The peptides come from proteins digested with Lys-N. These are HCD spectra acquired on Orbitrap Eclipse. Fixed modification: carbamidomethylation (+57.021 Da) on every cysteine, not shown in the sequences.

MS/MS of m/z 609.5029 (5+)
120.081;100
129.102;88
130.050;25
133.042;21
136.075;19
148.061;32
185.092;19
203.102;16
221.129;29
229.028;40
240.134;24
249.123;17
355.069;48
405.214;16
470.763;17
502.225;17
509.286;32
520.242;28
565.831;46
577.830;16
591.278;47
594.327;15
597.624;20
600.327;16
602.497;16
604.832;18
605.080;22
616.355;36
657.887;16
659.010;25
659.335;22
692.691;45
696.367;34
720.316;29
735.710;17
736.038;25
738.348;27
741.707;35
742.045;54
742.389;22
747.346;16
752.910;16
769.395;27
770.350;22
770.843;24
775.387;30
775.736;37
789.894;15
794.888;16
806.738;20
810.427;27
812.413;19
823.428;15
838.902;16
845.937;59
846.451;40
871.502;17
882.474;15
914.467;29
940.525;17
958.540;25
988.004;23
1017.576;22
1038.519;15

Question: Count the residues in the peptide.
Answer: It has 25 residues.

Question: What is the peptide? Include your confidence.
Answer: KEFN[Deamidated]AETFTFHADICTLSEKERQIK
Match probability: 95%
Other possibilities: none in contention

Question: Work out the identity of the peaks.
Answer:
ion	m/z
Imm-F	120.081
y1-H2O	129.102
Imm-C(cam)	133.042
TF-CO internal	221.129
b2-H2O	240.134
TF internal	249.123
b3	405.214
b4-H2O	502.225
y8 2+	509.286
b4	520.242
y9 2+	565.831
b5	591.278
y10 2+	616.355
y16 3+	659.010
y17 3+	692.691
y11 2+	696.367
b6	720.316
y18 3+	741.707
y18 3+ iso1	742.045
y12 2+	752.910
b13 2+	770.350
y19 3+	775.387
y13 2+	810.427
y14 2+	845.937
y15 2+	914.467
y16 2+	988.004
y8	1017.576
y17 2+	1038.519

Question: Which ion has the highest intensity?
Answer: Identity of m/z 120.081: Imm-F - the immonium ion of phenylalanine.